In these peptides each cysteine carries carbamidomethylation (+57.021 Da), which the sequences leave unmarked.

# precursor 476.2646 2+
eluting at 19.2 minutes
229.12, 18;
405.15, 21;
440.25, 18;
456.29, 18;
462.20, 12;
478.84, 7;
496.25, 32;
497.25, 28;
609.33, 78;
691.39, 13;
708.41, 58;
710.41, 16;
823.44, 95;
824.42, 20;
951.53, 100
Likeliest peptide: KDVIFSSR
Conf.: 0.99
Monoisotopic mass: 950.5185 Da
Precursor error: -4.1 ppm
Explained intensity: 74%
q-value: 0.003
Order not fixed by the main ion series: F5-R8
What each peak is:
mz,ion
951.53,precursor+
823.44,y7+
609.33,y5+
708.41,y6+
496.25,y4+
456.29,b4+
691.39,y6-NH3+

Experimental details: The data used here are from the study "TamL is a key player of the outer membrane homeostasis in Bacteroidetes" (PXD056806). The analysed material came from Flavobacterium johnsoniae. Digestion enzyme: trypsin. For these measurements the instrument was timsTOF Pro.